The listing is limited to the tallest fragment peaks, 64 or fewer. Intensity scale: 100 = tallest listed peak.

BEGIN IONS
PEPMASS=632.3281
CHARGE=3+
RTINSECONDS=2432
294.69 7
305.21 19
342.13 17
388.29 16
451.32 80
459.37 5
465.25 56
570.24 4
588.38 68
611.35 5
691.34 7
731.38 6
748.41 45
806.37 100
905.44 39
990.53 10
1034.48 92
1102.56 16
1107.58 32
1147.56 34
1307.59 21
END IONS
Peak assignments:
451.32	y1
588.38	y2
294.69	y2^2+
748.41	y3
990.53	y5
465.25	b1
691.34	b3
806.37	b4
905.44	b5
1034.48	b6
1147.56	b7
1307.59	b8
731.38	y3-17
342.13	int(PED)
570.24	int(PEDVE)
305.21	tag ion
Best candidate: [TMTpro]-C[Carbamidomethyl]PEDVELC[Carbamidomethyl]HK[TMTpro]
P(correct): 99%
Elemental formula: C68[13C]14H133N17[15N]4O25S2
Monoisotopic mass: 1893.9574 Da
Mass error: +2.7 ppm
Explained intensity: 89%
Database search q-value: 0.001
Source protein: Asparaginyl-tRNA synthetase (NARS2, Q96I59)
Residues: 291-300
Taxon: Homo sapiens
Neutral mass: 1893.962 Da
Order taken from the database: P2-E3

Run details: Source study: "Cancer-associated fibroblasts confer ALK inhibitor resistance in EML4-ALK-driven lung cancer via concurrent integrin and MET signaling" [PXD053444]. The sample comes from Homo sapiens. The study asks how cancer-associated fibroblasts make EML4-ALK-driven non-small cell lung cancer cells resistant to ALK kinase inhibitors. Cell-type-specific labelling with amino acid precursors (CTAP) was combined with TMTpro 16-plex expression proteomics to compare cancer cells in monoculture and in coculture with fibroblasts, treated with vehicle (DMSO) or an ALK inhibitor, with 4 replicates each. All runs here are high-pH fractions of one multiplexed pool. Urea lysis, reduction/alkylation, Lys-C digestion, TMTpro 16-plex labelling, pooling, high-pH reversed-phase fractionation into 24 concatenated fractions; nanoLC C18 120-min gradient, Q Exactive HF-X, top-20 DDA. Sample details: run type: fraction series; extract: whole proteome (no phospho-enrichment); tmt channels: vehicle (DMSO) or ALK inhibitor (AL1), monoculture or coculture with fibroblasts, 4 replicates each; fraction: 08.